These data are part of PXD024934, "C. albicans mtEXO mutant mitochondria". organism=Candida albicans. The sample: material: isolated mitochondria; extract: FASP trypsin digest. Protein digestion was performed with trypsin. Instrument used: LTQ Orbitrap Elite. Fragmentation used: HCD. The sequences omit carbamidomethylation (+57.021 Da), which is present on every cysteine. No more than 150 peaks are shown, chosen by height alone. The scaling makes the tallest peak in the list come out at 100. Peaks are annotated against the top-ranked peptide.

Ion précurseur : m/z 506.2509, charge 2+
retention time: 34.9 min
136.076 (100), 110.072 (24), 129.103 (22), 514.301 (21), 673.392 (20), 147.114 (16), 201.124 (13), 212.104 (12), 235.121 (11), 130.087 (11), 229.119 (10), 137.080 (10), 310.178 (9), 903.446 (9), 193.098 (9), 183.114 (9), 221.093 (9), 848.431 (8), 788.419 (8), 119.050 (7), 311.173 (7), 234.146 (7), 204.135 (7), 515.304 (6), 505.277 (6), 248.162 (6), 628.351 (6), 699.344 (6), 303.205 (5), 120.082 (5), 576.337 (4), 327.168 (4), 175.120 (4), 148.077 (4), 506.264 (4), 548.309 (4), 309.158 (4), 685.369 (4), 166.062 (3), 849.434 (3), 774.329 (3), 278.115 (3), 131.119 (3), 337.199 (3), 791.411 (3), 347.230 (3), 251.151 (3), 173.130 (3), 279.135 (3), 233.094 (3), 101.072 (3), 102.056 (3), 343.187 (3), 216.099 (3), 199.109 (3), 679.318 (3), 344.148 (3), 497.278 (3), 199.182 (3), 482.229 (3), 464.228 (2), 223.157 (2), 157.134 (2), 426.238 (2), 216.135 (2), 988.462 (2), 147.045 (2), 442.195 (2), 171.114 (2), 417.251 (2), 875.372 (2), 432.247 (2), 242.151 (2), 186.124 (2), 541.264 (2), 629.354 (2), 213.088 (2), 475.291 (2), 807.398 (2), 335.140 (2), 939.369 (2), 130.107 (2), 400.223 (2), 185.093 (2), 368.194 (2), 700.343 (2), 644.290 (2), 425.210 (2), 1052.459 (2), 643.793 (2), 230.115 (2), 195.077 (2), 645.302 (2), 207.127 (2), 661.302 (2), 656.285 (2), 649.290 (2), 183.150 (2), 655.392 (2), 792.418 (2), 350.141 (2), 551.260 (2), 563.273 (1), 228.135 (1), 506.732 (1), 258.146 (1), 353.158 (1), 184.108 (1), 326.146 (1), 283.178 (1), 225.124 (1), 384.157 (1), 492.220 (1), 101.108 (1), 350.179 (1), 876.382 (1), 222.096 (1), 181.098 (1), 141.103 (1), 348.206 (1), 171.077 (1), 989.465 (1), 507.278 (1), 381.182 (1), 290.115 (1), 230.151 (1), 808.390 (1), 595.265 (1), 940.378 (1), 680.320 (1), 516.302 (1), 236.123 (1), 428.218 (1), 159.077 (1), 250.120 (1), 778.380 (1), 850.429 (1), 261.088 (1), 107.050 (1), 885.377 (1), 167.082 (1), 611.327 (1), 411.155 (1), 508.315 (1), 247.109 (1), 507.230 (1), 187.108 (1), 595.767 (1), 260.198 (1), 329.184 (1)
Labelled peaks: 147.114 y1 +K, 204.135 y2 +G, 303.205 y3 +V, 417.251 y4 +N, 514.301 y5 +P, 628.351 y6 +N, 791.411 y7 +Y, 848.431 y8 +G, 221.093 b2 +YG, 384.157 b3 +Y, 129.103 y1-H2O, 130.087 y1-NH3, 186.124 y2-H2O, 187.108 y2-NH3, 400.223 y4-NH3, 497.278 y5-NH3, 193.098 a2, 311.173 internal PNV, 326.146 internal NPN, 368.194 internal PNVG, 101.108 imm K, 136.076 imm Y, 130.107 y1-H2O 13C, 137.080 imm Y 13C, 222.096 b2 13C, 515.304 y5 13C, 516.302 y5 13C2, 629.354 y6 13C, 792.418 y7 13C, 849.434 y8 13C
Candidates, best first: {"YGYNPNVGK": 0.99}
Chemical formula: C46H66N12O14; Precursor mass error: +5.0 ppm; Bonds covered: 8 of 8; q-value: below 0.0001; Protein match: ATP-binding cassette glutathione S-conjugate transporter (YCF1, A0A1D8PR42); Protein positions: 1020-1028; Protein's organism: Candida albicans; Precursor neutral mass: 1010.487 Da; Order not fixed by the main ion series: none